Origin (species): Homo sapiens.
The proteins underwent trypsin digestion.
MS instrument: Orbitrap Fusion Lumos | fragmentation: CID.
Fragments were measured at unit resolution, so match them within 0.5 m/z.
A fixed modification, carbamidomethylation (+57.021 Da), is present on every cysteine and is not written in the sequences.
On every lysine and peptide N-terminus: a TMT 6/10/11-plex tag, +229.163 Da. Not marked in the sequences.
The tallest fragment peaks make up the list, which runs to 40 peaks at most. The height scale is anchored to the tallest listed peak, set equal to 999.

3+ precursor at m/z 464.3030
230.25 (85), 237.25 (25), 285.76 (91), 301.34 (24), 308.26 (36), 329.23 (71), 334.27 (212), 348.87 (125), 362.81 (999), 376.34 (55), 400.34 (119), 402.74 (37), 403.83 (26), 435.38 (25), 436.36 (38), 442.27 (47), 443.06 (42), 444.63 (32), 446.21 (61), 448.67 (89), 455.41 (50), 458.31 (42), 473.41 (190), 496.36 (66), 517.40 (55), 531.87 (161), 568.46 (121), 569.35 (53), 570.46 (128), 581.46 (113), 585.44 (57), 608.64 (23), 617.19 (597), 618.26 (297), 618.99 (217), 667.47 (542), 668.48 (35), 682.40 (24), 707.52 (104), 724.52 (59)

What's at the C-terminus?
The residue is lysine (K).

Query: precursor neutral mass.
Using (m/z − 1.00728) × 3, the mass is 1389.887 Da.

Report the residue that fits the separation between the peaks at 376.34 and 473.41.
Gap of 97.07 observed, consistent with residue mass 97.05 for proline (P).

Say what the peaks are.
376.34,y1
473.41,y2
237.25,y2²⁺
570.46,y3
285.76,y3²⁺
667.47,y4
334.27,y4²⁺
496.36,y7²⁺
531.87,y8²⁺
329.23,b1
400.34,b2
568.46,b4
724.52,b5
362.81,b5²⁺
455.41,y2-H2O
707.52,b5-NH3
301.34,a1
569.35,b4 M+1
668.48,y4 M+1

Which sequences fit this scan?
VAPARPPPK (0.99)

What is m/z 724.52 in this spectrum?
m/z: 724.52 | Ion: b5 | Description: the first 5 residues (VAPAR), charge 1+

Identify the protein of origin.
Neurabin-2 (PPP1R9B, Q96SB3), residues 283 to 291.